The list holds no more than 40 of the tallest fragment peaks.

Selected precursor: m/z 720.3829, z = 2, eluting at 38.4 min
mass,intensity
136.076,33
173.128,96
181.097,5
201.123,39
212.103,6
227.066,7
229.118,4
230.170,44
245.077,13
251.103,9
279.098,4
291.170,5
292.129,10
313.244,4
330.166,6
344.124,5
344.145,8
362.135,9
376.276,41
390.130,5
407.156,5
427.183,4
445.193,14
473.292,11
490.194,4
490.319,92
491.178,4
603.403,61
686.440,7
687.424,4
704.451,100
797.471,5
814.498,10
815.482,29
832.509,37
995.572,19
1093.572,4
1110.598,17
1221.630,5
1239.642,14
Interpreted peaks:
376.276,y_1
490.319,y_2
603.403,y_3
704.451,y_4
832.509,y_5
995.572,y_6
1110.598,y_7
1239.642,y_8
201.123,b_2
330.166,b_3
445.193,b_4
473.292,y_2-NH3
686.440,y_4-H2O
687.424,y_4-NH3
814.498,y_5-H2O
815.482,y_5-NH3
1093.572,y_7-NH3
1221.630,y_8-H2O
427.183,b_4-H2O
173.128,a_2
227.066,int ED-H2O
229.118,int VE
245.077,int ED
251.103,int DY-CO
279.098,int DY
292.129,int YQ
344.145,int VED
407.156,int DYQ
136.076,imm. Y
230.170,tag ion
Candidate sequences:
1) TVEDYQTLNK[TMT6plex] [high, 99%]
PTMs: a TMT 6/10/11-plex tag on K10; Share of listed intensity explained: 93%; Backbone bonds with an ion: 8 of 9; Protein's organism: Mus musculus; Observed mass: 1438.751 Da

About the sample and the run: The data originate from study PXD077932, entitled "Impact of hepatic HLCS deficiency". The sample was prepared from Mus musculus. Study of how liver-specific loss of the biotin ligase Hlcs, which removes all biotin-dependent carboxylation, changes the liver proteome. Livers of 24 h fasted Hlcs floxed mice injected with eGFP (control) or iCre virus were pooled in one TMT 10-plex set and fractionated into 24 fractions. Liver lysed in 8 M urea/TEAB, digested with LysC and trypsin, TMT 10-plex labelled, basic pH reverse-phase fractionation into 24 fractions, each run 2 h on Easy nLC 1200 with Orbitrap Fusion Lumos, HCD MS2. Recorded for this sample: run type: fraction series; material: liver; genotype: Hlcs floxed; time: 24 h fasted; tmt mix: eGFP-injected control and iCre-injected Hlcs liver knockout; fraction: 8. The protein sample was treated with trypsin for digestion. The fragmentation method was HCD, and the measurements were made on Orbitrap Fusion Lumos.